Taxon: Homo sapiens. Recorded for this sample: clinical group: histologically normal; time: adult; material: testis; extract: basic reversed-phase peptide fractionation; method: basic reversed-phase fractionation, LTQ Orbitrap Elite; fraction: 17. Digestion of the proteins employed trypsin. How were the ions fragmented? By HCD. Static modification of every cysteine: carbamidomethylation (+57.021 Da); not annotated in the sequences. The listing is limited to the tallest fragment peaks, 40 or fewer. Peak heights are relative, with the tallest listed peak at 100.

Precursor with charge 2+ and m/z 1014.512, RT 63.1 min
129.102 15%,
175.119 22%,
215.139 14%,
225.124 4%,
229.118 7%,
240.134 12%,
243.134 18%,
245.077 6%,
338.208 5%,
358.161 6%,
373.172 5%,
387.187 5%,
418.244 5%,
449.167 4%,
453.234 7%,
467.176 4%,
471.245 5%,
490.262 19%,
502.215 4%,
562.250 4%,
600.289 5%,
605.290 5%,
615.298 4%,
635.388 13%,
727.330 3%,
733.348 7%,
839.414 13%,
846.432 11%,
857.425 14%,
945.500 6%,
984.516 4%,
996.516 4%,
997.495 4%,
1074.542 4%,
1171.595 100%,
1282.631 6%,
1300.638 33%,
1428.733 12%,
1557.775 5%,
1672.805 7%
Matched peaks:
  175.119 y1 +R
  490.262 y4 +SLD
  605.290 y5 +D
  733.348 y6 +Q
  846.432 y7 +L
  945.500 y8 +V
  1074.542 y9 +E
  1171.595 y10 +P
  1300.638 y11 +E
  1428.733 y12 +K
  1557.775 y13 +E
  1672.805 y14 +D
  243.134 b2 +EL
  471.245 b4 +LD
  600.289 b5 +E
  857.425 b7 +KE
  1282.631 y11-H2O
  225.124 b2-H2O
  338.208 b3-H2O
  453.234 b4-H2O
  839.414 b7-H2O
  215.139 a2
  229.118 int(LD)
  245.077 int(DE)
  358.161 int(LDE)
  373.172 int(DEK)
  387.187 int(EKE)
  502.215 int(DEKE)
Putative peptide: ELLDEKEPEVLQDSLDR, 0.99
Precursor neutral mass: 2027.009 Da